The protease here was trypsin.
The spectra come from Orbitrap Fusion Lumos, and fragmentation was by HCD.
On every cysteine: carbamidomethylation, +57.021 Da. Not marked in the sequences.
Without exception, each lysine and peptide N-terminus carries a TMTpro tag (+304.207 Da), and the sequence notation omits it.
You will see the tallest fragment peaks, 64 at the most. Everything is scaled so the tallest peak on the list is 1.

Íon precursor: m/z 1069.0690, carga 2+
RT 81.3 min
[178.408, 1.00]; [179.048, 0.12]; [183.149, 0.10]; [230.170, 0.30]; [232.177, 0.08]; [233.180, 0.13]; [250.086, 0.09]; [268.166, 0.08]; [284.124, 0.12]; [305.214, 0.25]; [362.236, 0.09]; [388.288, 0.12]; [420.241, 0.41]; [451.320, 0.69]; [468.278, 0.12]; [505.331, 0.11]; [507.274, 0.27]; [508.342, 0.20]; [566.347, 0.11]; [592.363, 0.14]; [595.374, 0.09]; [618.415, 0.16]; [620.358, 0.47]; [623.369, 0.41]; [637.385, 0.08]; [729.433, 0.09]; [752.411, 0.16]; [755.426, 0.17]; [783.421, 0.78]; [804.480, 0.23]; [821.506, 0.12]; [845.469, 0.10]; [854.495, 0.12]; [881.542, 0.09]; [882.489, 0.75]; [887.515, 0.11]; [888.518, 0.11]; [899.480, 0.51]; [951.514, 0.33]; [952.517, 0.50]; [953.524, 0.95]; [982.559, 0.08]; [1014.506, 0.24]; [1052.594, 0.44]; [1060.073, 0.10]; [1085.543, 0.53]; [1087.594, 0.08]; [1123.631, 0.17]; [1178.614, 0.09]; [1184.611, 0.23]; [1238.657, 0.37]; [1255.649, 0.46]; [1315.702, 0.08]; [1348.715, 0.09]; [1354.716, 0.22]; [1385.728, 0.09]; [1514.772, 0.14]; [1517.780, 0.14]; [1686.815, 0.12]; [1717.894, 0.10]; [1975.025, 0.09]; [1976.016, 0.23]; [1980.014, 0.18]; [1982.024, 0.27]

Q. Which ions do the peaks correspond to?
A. [(305.214, "tag ion"), (420.241, "b1"), (451.320, "y1"), (507.274, "b2"), (566.347, "y2"), (592.363, "a3"), (620.358, "b3"), (623.369, "y3"), (752.411, "y4"), (755.426, "a4"), (783.421, "b4"), (854.495, "a5"), (882.489, "b5"), (899.480, "y5"), (953.524, "b6"), (1014.506, "y6"), (1052.594, "b7"), (1060.073, "precursor-18^2"), (1085.543, "y7"), (1123.631, "b8"), (1184.611, "y8"), (1238.657, "b9"), (1255.649, "y9"), (1354.716, "y10"), (1385.728, "b10"), (1514.772, "b11"), (1517.780, "y11"), (1686.815, "b13"), (1717.894, "y13")]

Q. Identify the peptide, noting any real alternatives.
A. DSLYVAVADFEGDK (0.99)

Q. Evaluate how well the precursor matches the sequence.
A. The theoretical m/z is 1069.0691, which gives an error of -0.1 ppm.

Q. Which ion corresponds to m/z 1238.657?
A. m/z 1238.657 represents b9, namely the first 9 residues (DSLYVAVAD), charge 1+.